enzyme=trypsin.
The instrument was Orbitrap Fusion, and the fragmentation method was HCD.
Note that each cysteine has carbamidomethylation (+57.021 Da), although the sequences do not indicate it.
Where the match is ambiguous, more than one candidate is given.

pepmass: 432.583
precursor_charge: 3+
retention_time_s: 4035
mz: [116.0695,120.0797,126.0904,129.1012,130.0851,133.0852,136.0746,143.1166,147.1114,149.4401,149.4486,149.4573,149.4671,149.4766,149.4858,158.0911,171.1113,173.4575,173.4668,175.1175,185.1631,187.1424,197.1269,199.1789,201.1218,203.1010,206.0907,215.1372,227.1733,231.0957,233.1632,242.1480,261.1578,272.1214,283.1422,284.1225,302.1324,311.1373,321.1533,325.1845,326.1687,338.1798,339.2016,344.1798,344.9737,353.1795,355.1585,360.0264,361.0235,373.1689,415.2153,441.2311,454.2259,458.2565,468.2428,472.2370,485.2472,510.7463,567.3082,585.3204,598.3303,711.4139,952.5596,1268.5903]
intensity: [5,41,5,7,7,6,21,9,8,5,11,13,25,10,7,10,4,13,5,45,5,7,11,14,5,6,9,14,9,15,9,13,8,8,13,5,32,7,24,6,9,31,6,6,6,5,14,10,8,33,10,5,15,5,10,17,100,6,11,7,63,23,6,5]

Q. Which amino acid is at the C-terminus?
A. Arginine (R).

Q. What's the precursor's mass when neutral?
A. 1294.727 Da. Working: subtract the proton mass 1.00728 from the m/z, then multiply by 3.

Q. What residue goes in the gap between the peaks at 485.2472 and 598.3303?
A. The gap equals 113.0831 and corresponds to leucine or isoleucine (L/I), which has a residue mass of 113.0841.

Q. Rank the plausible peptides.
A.
1) ITEAAVLLFYR (confidence 0.99)

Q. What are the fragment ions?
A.
mz,ion
120.0797,imm. F
136.0746,imm. Y
143.1166,int AV-CO
158.0911,y1-NH3
171.1113,int AV
175.1175,y1
187.1424,a2
197.1269,b2-H2O
199.1789,int LL-CO
203.1010,int TE-CO
215.1372,b2
227.1733,int LL
231.0957,int TE
233.1632,int LF-CO
242.1480,int AAV
261.1578,int LF
272.1214,int EAA
283.1422,int FY-CO
284.1225,int TEA-H2O
302.1324,int TEA
311.1373,int FY
321.1533,y2-NH3
326.1687,b3-H2O
338.1798,y2
344.1798,b3
373.1689,int TEAA
415.2153,b4
468.2428,b5-H2O
485.2472,y3
567.3082,b6-H2O
585.3204,b6
598.3303,y4
711.4139,y5
952.5596,y8

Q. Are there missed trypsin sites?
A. Missed sites: 0.

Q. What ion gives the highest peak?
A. That's y3 at m/z 485.2472, in other words the last 3 residues (FYR), charge 1+.

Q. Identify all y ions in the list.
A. y1, y2, y3, y4, y5 and y8.

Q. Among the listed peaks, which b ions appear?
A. b2, b3, b4 and b6.